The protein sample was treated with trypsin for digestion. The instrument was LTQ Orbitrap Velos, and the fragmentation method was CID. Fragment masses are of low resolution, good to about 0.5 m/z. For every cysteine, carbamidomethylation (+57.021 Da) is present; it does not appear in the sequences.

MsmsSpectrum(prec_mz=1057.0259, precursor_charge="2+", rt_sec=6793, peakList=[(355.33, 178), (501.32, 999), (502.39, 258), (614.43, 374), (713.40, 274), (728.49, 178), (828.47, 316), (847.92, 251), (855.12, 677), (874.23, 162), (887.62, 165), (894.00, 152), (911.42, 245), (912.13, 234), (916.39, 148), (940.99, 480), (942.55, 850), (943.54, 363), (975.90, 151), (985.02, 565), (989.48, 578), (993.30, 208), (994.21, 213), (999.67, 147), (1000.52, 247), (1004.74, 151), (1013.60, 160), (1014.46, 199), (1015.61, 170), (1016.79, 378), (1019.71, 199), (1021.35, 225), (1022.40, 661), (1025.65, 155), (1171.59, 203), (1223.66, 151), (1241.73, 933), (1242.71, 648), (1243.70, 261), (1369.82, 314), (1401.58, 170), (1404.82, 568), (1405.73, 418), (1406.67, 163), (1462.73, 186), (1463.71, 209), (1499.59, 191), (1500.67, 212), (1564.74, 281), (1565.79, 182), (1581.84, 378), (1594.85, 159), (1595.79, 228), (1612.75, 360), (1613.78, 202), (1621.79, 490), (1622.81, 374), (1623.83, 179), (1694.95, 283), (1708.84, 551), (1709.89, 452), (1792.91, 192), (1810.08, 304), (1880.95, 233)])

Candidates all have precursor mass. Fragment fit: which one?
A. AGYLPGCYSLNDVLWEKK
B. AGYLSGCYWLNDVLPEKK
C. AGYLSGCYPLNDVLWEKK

Result: B, AGYLSGCYWLNDVLPEKK. The b and y ions that match come to 7 for A, 17 for B and 10 for C.

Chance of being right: 0.99
Ions assigned:
501.32 y4
1241.73 y10
942.55 y8
855.12 y14^2+
1242.71 y10 13C
1404.82 y11
1708.84 y14
1621.79 y13
1405.73 y11 13C
614.43 y5
1622.81 y13 13C
943.54 y8 13C
1612.75 b14
828.47 y7
1564.74 y12
713.40 y6
502.39 y4 13C
911.42 y15^2+
1595.79 b14-NH3
1500.67 b13 13C
993.30 y16^2+
1171.59 b10
1613.78 b14 13C
1499.59 b13
1565.79 y12 13C
1594.85 b14-H2O
1223.66 y10-H2O